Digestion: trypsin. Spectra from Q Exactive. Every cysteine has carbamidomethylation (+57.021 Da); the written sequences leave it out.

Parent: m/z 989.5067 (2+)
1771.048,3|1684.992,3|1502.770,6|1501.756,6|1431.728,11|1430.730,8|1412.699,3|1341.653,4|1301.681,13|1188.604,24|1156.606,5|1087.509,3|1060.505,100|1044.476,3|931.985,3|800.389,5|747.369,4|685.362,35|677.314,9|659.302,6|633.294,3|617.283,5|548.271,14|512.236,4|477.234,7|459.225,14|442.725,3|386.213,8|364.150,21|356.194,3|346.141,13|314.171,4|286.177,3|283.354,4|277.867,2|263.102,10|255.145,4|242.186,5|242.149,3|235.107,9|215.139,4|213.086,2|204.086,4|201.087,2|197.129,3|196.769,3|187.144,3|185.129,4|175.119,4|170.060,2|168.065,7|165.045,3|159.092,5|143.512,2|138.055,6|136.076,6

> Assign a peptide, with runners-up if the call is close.
DFTLAELKPYDGLENPR
Est. probability: 0.90
Runners-up: none

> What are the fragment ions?
136.076 imm Y, 175.119 y1, 185.129 internal LA, 187.144 internal TL-CO, 197.129 internal TL-H2O, 201.087 internal AE, 215.139 internal TL, 235.107 a2, 242.186 internal LK, 255.145 y2-NH3, 263.102 b2, 286.177 internal TLA, 314.171 internal LAE, 346.141 b3-H2O, 364.150 b3, 386.213 y3, 459.225 b4-H2O, 477.234 b4, 548.271 b5, 659.302 b6-H2O, 677.314 b6, 685.362 y6, 800.389 y7, 931.985 y16 2+, 1060.505 y9, 1188.604 y10, 1301.681 y11, 1430.730 y12, 1431.728 y12 iso1, 1501.756 y13, 1502.770 y13 iso1

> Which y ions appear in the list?
y1, y3, y6, y7, y9, y10, y11, y12, y13 and y16.

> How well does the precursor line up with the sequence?
Since the calculated m/z is 989.4995, the error works out to +7.3 ppm.

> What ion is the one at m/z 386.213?
Peak at m/z 386.213, assigned y3: the last 3 residues (NPR), charge 1+.

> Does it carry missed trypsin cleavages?
There are none.